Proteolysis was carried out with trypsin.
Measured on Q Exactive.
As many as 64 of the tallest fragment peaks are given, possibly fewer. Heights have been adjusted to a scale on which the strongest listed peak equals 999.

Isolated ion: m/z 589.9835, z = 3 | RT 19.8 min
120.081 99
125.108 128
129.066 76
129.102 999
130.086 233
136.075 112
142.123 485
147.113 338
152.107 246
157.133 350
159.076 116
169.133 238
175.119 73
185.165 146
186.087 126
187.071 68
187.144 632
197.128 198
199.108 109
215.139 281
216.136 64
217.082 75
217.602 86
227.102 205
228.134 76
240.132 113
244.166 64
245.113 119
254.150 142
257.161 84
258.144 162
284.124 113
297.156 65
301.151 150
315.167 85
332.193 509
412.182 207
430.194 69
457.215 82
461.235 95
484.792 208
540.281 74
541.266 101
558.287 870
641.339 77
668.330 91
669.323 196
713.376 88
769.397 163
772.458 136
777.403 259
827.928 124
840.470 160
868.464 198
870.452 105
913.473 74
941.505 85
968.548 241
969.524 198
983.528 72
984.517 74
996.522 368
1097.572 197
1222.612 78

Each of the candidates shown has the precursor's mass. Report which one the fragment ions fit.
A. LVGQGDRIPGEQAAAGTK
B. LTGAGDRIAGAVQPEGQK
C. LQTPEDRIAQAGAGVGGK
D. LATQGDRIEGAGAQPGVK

B, which is LTGAGDRIAGAVQPEGQK.

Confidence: near certain
Identified fragments: {"129.066": "internal GA", "129.102": "y1-H2O", "130.086": "y1-NH3", "147.113": "y1", "159.076": "internal TG", "186.087": "internal GQ", "187.071": "internal EG", "187.144": "a2", "197.128": "b2-H2O", "199.108": "internal PE-CO", "215.139": "b2", "227.102": "internal PE", "228.134": "internal VQ", "244.166": "a3", "254.150": "b3-H2O", "257.161": "y2-H2O", "258.144": "y2-NH3", "284.124": "internal PEG", "315.167": "y3-NH3", "332.193": "y3", "412.182": "internal QPEG", "461.235": "y4", "540.281": "y5-H2O", "541.266": "y5-NH3", "558.287": "y5", "668.330": "y6-H2O", "669.323": "y6-NH3", "713.376": "y14++", "777.403": "y16++", "827.928": "y17++", "913.473": "y9", "983.528": "b11", "984.517": "y10"}